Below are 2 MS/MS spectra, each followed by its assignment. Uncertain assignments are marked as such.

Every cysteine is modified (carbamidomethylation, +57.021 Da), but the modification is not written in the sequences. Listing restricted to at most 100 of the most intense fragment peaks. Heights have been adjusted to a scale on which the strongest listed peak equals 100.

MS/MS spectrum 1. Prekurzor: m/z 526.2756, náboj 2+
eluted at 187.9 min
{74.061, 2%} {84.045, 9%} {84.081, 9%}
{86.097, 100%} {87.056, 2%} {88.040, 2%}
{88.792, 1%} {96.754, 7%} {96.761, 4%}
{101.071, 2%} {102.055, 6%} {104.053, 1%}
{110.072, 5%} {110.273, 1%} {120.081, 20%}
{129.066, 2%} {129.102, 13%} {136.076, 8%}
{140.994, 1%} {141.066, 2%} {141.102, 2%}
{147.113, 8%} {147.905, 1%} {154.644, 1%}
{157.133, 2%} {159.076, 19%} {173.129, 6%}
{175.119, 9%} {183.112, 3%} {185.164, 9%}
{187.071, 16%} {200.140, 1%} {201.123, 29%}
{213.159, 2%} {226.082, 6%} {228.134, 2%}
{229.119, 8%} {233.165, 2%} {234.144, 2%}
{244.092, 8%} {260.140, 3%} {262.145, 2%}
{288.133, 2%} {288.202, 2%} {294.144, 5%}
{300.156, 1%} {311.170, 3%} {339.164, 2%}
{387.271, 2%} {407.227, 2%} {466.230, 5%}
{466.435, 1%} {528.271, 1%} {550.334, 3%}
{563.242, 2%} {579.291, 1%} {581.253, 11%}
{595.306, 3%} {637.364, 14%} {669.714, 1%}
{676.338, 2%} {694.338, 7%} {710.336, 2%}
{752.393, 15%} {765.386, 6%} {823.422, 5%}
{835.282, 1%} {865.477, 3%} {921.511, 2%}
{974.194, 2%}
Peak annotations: 175.119 y1; 288.202 y2; 387.271 y3; 550.334 y4; 637.364 y5; 752.393 y6; 865.477 y7; 187.071 b2; 300.156 b3; 88.040 a1; 159.076 a2; 185.164 int(VI-CO); 201.123 int(LD-CO); 213.159 int(VI); 229.119 int(LD); 86.097 Imm-L/I; 136.076 Imm-Y
Best candidate: DALDSYVIR
Chance of being right: 0.99
Mods: none
Formula: C46H74N12O16
Calculated monoisotopic mass: 1050.5346 Da
Matched intensity: 55%
Order not shown by the fragments: D1-A2

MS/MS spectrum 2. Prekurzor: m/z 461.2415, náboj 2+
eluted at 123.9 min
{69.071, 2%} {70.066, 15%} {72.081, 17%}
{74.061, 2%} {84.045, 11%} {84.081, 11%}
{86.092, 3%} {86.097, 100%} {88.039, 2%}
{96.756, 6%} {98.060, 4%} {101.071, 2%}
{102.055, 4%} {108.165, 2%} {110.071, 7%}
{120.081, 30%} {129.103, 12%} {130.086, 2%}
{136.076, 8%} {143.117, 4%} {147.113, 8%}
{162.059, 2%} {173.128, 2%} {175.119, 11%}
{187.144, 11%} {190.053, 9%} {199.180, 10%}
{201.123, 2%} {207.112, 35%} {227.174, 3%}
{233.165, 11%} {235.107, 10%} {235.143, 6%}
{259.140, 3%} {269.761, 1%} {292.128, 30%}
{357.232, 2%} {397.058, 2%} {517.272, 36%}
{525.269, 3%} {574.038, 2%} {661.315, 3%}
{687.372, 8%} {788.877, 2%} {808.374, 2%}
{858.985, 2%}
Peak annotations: 175.119 y1; 517.272 y5; 259.140 y5 2+; 687.372 y7; 235.107 b2; 292.128 b3; 207.112 a2; 70.066 Imm-P; 74.061 Imm-T; 86.097 Imm-L/I; 120.081 Imm-F
Best candidate: SFGLPSTGR
Chance of being right: 0.65
Alternatives: something else 0.35

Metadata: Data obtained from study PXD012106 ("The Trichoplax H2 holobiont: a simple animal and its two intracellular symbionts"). Material from Trichoplax sp. H2 was analysed. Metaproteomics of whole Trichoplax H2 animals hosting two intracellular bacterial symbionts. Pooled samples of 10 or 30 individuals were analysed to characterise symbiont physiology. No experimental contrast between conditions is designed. Sample details: material: whole animals. Cleaved with trypsin. Data were collected with HCD fragmentation on Q Exactive.